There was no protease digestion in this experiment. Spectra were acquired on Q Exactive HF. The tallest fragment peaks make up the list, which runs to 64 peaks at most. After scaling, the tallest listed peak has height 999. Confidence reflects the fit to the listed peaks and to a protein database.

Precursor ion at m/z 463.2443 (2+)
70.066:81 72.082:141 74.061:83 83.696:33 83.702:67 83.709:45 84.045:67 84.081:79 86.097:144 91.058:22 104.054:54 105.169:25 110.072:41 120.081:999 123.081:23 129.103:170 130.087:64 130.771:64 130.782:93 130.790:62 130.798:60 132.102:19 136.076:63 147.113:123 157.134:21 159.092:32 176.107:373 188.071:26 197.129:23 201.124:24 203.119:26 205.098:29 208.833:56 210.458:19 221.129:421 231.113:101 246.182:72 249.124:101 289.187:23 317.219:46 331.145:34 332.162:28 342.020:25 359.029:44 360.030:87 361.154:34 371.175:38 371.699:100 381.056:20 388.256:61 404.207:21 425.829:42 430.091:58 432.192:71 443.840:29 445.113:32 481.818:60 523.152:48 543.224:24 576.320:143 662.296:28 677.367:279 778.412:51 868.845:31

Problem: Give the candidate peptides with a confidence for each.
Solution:
  FTTGMAAVK, near certain

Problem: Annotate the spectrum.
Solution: y1 at 147.113 | y2 at 246.182 | y3 at 317.219 | y4 at 388.256 | y6 at 576.320 | y7 at 677.367 | y8 at 778.412 | b2 at 249.124 | y1-H2O at 129.103 | y1-NH3 at 130.087 | b2-H2O at 231.113 | b3-H2O at 332.162 | b7-H2O at 662.296 | a2 at 221.129 | int GMAA at 331.145 | int TGMA at 361.154 | Imm-V at 72.082 | Imm-T at 74.061 | Imm-K-NH3 at 84.081 | Imm-M at 104.054 | Imm-F at 120.081

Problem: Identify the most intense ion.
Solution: The annotation at m/z 120.081 is Imm-F, which stands for the immonium ion of phenylalanine.

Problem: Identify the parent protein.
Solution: Unconventional myosin-XVIIIa (MYO18A, Q92614), residues 1009 to 1017.